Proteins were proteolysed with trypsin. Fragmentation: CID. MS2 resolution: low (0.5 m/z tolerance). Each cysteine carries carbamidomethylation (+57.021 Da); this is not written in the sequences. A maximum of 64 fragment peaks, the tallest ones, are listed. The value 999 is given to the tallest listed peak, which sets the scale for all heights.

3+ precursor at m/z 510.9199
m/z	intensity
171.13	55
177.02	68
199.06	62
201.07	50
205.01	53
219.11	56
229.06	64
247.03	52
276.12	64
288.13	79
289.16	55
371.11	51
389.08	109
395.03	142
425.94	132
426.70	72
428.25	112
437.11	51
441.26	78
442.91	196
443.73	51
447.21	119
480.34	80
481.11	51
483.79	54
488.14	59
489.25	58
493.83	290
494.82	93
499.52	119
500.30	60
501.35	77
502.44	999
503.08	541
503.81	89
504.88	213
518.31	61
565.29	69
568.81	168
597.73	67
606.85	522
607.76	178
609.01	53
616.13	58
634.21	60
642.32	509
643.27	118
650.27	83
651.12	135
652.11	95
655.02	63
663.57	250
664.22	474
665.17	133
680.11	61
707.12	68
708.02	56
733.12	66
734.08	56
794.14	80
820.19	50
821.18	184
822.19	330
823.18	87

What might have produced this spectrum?
GFNPQHVADGLYGR
Probability: 99%

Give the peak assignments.
177.02 = a2, 205.01 = b2, 395.03 = y3, 425.94 = y8 2+, 483.79 = b9 2+, 504.88 = p-H2O 3+, 565.29 = y5, 568.81 = b11 2+, 606.85 = y11 2+, 650.27 = b12 2+, 664.22 = y12 2+

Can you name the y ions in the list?
y3, y5, y8, y11 and y12.

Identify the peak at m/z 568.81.
The signal at m/z 568.81 corresponds to b11 2+, namely the first 11 residues (GFNPQHVADGL), charge 2+.